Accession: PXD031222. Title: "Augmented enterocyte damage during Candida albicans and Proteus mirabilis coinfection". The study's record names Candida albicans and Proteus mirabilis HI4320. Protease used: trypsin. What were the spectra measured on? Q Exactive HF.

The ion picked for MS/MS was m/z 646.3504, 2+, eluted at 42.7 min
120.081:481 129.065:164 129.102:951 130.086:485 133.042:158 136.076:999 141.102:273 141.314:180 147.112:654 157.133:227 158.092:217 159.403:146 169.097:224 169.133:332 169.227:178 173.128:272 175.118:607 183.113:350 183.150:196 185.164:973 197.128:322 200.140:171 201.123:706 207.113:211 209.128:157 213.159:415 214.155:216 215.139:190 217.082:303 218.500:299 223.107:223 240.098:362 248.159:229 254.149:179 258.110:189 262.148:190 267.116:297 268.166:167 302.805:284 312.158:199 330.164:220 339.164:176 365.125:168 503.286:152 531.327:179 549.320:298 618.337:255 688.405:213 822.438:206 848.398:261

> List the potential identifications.
IVEQC(cam)ISTITK
ID confidence: 99%
Could also be: none close

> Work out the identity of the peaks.
ion	m/z
y1	147.112
y2	248.159
y5	549.320
y7	822.438
b2	213.159
y1-18	129.102
y1-17	130.086
a2	185.164
C(cam) immonium	133.042

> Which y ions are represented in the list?
y1, y2, y5 and y7.

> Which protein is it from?
Lipoprotein (PMI0854, B4ETC2, Proteus mirabilis), residues 122 to 132.

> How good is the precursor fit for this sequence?
We calculate m/z 646.3499, so the error is +0.7 ppm.

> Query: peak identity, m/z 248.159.
The m/z 248.159 peak is y2, meaning the last 2 residues (TK), charge 1+.